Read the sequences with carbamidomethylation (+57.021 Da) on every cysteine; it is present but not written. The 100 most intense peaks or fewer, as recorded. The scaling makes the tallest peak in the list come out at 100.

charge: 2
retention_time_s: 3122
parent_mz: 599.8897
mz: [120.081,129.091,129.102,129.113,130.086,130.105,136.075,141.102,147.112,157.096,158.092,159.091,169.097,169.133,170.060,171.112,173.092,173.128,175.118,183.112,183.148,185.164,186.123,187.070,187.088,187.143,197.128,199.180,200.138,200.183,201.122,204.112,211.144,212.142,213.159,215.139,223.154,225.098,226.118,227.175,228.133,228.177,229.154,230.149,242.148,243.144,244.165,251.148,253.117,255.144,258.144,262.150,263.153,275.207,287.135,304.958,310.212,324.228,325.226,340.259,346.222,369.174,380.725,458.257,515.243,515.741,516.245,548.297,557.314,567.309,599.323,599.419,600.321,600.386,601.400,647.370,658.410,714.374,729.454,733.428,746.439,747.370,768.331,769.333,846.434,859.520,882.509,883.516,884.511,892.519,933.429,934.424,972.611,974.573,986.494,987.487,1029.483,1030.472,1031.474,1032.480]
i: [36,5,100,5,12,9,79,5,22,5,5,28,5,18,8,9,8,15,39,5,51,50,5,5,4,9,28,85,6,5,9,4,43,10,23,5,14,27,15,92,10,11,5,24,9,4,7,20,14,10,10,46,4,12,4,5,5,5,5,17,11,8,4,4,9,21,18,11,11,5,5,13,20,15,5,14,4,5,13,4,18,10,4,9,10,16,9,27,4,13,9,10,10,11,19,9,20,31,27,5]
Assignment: ILILVVSADKK
Certainty: confident, 99%
Elemental formula: C56H103N13O15
Monoisotopic mass: 1197.7697 Da
Intensity explained: 28%
Cleavages seen: 7 of 10
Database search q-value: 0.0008
Source protein: Diphosphomevalonate decarboxylase (Mvd, Q99JF5)
Identified fragments: [(129.10, "y1-H2O"), (227.18, "b2"), (199.18, "a2"), (147.11, "y1"), (746.44, "y7"), (340.26, "b3"), (859.52, "y8"), (647.37, "y6"), (130.09, "y1-NH3"), (275.21, "y2"), (228.18, "b2 isotope"), (548.30, "y5"), (258.14, "internal-VSA"), (972.61, "y9"), (130.11, "y1-H2O isotope"), (200.18, "a2 isotope")]

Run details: The sample under study is from Mus musculus. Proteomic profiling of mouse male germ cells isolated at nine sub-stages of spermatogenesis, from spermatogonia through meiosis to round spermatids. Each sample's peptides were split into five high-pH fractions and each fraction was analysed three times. Experimental condition: material: male germ cells; fraction: fraction 5. Protease used: trypsin. The mass spectrometer used was Q Exactive HF, with HCD as the fragmentation method.